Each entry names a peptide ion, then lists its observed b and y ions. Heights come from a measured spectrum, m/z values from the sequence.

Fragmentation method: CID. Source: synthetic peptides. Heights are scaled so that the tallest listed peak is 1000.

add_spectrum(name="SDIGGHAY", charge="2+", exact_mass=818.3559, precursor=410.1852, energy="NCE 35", ions={504.2201: (1000, "y5"), 617.3042: (790, "y6"), 309.1557: (330, "y6 2+"), 203.0663: (320, "b2"), 316.1503: (310, "b3"), 182.0812: (210, "y1"), 447.1987: (130, "y4"), 373.1718: (90, "b4"), 319.6483: (70, "b7 2+"), 638.2892: (70, "b7"), 253.1183: (40, "y2"), 390.1772: (30, "y3"), 567.2521: (30, "b6"), 366.6692: (20, "y7 2+"), 732.3311: (20, "y7")})

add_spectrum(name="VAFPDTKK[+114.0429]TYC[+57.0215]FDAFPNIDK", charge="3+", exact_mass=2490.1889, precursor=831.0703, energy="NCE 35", ions={1087.5148: (1000, "y17 2+"), 586.3195: (383, "y5"), 804.4250: (383, "y7"), 1161.0490: (319, "y18 2+"), 1066.5204: (277, "y9"), 919.4520: (255, "y8"), 981.4749: (255, "y15 2+"), 733.3879: (213, "y6"), 953.4456: (213, "b15 2+"), 1226.5510: (192, "y10"), 759.4036: (170, "b7"), 786.8794: (149, "b12 2+"), 713.3452: (106, "b11 2+"), 1115.5355: (106, "b18 2+"), 695.3108: (85, "y11 2+"), 318.1812: (64, "b3"), 633.3299: (64, "b10 2+"), 745.8347: (64, "y12 2+"), 930.9511: (64, "y14 2+"), 1038.9884: (64, "y16 2+"), 1102.5891: (64, "b9"), 1173.0490: (64, "b19 2+"), 1196.5675: (64, "y19 2+"), 262.1397: (43, "y2"), 375.2238: (43, "y3"), 613.7792: (43, "y10 2+"), 844.3929: (43, "b13 2+"), 866.9036: (43, "y13 2+"), 879.9114: (43, "b14 2+"), 1001.5414: (43, "b8"), 1058.9935: (43, "b17 2+"), 1265.6525: (43, "b10"), 1389.6144: (43, "y11"), 415.2340: (21, "b4"), 489.2667: (21, "y4"), 501.2744: (21, "b8 2+"), 530.2609: (21, "b5"), 551.7982: (21, "b9 2+"), 631.3086: (21, "b6")})

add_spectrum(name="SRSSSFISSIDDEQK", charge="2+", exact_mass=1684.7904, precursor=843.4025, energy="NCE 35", ions={1167.5641: (1000, "b11"), 834.3840: (812, "y7"), 1282.5909: (703, "b12"), 1411.6335: (656, "b13"), 921.4160: (594, "y8"), 519.2409: (562, "y4"), 765.3890: (438, "b7"), 1539.6921: (359, "b14"), 1052.5371: (344, "b10"), 404.2140: (250, "y3"), 634.2679: (234, "y5"), 770.3497: (234, "b14 2+"), 799.8865: (203, "y14 2+"), 747.3519: (188, "y6"), 939.4531: (172, "b9"), 852.4210: (156, "b8"), 1034.5000: (156, "y9"), 678.3199: (141, "y12 2+"), 517.7537: (125, "y9 2+"), 706.3204: (109, "b13 2+"), 275.1714: (94, "y2"), 634.8039: (94, "y11 2+"), 652.3049: (94, "b6"), 721.8359: (94, "y13 2+"), 331.1725: (78, "b3"), 383.1981: (78, "b7 2+"), 1268.6005: (78, "y11"), 505.2365: (62, "b5"), 526.7722: (62, "b10 2+"), 1355.6326: (62, "y12"), 1442.6646: (62, "y13"), 470.2302: (47, "b9 2+"), 1181.5685: (47, "y10"), 426.7141: (31, "b8 2+"), 584.2856: (31, "b11 2+"), 418.2045: (16, "b4"), 461.2116: (16, "y8 2+")})

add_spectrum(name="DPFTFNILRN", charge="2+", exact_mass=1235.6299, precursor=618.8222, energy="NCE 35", ions={552.7955: (1000, "b9 2+"), 776.4413: (390, "y6"), 561.3087: (340, "y9 2+"), 877.4890: (330, "y7"), 402.2459: (250, "y3"), 461.2031: (250, "b4"), 629.3729: (240, "y5"), 948.4825: (220, "b8"), 835.3985: (200, "b7"), 1104.5836: (180, "b9"), 289.1619: (170, "y2"), 515.3300: (140, "y4"), 360.1554: (120, "b3"), 512.7823: (120, "y8 2+"), 388.7243: (100, "y6 2+"), 722.3144: (90, "b6"), 1024.5575: (90, "y8"), 213.0870: (40, "b2"), 608.2715: (40, "b5"), 439.2481: (10, "y7 2+")})